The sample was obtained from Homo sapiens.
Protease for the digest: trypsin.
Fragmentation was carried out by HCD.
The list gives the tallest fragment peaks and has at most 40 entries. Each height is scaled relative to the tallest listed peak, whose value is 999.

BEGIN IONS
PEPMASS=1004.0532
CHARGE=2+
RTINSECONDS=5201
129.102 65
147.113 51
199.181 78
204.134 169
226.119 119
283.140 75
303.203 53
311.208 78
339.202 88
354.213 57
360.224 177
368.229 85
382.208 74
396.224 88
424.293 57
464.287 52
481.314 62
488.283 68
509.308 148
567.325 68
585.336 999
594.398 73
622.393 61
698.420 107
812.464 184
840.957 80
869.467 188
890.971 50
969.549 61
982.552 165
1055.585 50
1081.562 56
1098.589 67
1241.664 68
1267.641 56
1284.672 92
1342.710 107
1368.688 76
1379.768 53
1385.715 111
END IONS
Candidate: LLGPAGLTWERN(deam)LPGAGVGK
Confidence: secure
Mods: deamidation on N12; Molecular formula: C91H147N25O26; Calculated mass: 2006.0949 Da; Error: -1.5 ppm; Share of listed intensity explained: 69%; Backbone bonds with an ion: 13 of 19; Organism: Homo sapiens
Annotated peaks: {"y1": 147.113, "y2": 204.134, "y3": 303.203, "y4": 360.224, "y6": 488.283, "y7": 585.336, "y8": 698.420, "y10": 969.549, "y11": 1098.589, "y12": 1284.672, "y13": 1385.715, "y18^2": 890.971, "b6": 509.308, "b7": 622.393, "y1-H2O": 129.102, "y11-NH3": 1081.562, "y12-NH3": 1267.641, "y13-NH3": 1368.688, "a2": 199.181, "a6": 481.314, "a7": 594.398, "int. GPA": 226.119, "int. GPAG": 283.140, "int. LGPA": 339.202, "int. PGAGV": 382.208}